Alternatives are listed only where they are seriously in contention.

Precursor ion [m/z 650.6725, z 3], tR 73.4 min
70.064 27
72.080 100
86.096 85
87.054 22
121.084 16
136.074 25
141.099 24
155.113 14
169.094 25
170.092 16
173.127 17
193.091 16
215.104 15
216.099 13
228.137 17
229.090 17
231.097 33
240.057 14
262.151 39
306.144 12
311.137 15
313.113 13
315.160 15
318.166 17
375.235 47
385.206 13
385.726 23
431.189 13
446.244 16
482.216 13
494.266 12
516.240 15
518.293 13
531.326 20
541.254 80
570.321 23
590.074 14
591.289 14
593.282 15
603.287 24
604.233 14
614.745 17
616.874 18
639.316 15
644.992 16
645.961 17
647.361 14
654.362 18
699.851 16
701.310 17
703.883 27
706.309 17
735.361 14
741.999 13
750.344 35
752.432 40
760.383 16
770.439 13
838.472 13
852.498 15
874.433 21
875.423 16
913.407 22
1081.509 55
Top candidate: IK[+43.0058]DAVVTVPAYFNDAQR, probability 25% / [+43.0058]-IKDAVVTVPAYFNDAQR, probability 15%
Too few site-determining ions to place the modification firmly.
Peak assignments, taking the likeliest candidate:
70.064 27 imm. P
72.080 100 imm. V
86.096 85 imm. L/I
87.054 22 imm. N
121.084 16 none
136.074 25 imm. Y
141.099 24 none
155.113 14 none
169.094 25 none
170.092 16 none
173.127 17 none
193.091 16 none
215.104 15 none
216.099 13 none
228.137 17 none
229.090 17 none
231.097 33 none
240.057 14 none
262.151 39 none
306.144 12 none
311.137 15 int(YF)
313.113 13 none
315.160 15 none
318.166 17 none
375.235 47 none
385.206 13 int(DAVV)
385.726 23 b7++
431.189 13 none
446.244 16 none
482.216 13 none
494.266 12 none
516.240 15 none
518.293 13 none
531.326 20 none
541.254 80 y9++
570.321 23 b5
590.074 14 none
591.289 14 none
593.282 15 none
603.287 24 y5
604.233 14 none
614.745 17 none
616.874 18 none
639.316 15 none
644.992 16 precursor-NH3+++
645.961 17 none
647.361 14 none
654.362 18 none
699.851 16 none
701.310 17 none
703.883 27 none
706.309 17 none
735.361 14 none
741.999 13 none
750.344 35 y6
752.432 40 b7-H2O
760.383 16 none
770.439 13 b7
838.472 13 none
852.498 15 b8-NH3
874.433 21 none
875.423 16 none
913.407 22 y7
1081.509 55 y9

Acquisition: Species of origin: Morus alba. The digestion used trypsin. Spectra from 6550 iFunnel Q-TOF LC/MS, fragmentation method CID.